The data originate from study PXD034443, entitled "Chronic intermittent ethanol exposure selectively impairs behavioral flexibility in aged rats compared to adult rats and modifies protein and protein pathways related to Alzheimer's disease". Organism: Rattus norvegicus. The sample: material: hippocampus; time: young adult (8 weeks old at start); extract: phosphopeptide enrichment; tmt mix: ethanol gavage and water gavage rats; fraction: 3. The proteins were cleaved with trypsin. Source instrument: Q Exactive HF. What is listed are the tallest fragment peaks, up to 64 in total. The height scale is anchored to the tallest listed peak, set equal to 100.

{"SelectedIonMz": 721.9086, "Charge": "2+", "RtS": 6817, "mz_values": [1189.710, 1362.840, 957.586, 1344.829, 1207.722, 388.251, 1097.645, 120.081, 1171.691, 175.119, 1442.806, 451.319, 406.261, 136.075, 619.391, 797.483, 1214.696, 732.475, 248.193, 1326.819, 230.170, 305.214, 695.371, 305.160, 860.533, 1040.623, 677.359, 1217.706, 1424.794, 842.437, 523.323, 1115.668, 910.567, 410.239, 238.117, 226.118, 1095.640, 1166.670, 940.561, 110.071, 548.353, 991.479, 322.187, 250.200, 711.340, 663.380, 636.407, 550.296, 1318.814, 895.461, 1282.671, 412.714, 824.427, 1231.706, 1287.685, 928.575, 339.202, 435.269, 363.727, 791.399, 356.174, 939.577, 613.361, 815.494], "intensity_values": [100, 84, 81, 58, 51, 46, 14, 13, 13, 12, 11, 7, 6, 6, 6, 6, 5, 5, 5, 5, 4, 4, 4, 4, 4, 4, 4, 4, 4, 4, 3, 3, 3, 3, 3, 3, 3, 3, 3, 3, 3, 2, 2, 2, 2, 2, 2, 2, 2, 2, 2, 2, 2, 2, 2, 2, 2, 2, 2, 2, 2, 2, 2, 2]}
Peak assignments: 175.119 y1 | 322.187 y2 | 435.269 y3 | 548.353 y4 | 619.391 y5 | 732.475 y6 | 860.533 y7 | 957.586 y8 | 711.340 b3 | 824.427 b4 | 895.461 b5 | 305.160 y2-NH3 | 940.561 y8-NH3 | 613.361 b3-H3PO4 | 797.483 b5-H3PO4 | 910.567 b6-H3PO4 | 1442.806 prec | 339.202 int PQL | 410.239 int PQLA | 523.323 int PQLAL | 636.407 int PQLALI | 120.081 imm F | 305.214 tag ion
Likeliest peptide: [TMTpro]-T[Phospho]PQLALIFR (high)
Modifications: a TMTpro tag on the N-terminus and phosphorylation on T1; Formula: C58[13C]7H109N14[15N]2O18P; Error: +0.5 ppm; Intensity explained: 27%; Cleavages seen: 8 of 8; From protein: Guanine deaminase (Gda, F7E134); Taxon: Rattus norvegicus; Observed mass: 1441.803 Da; Order not shown by the fragments: none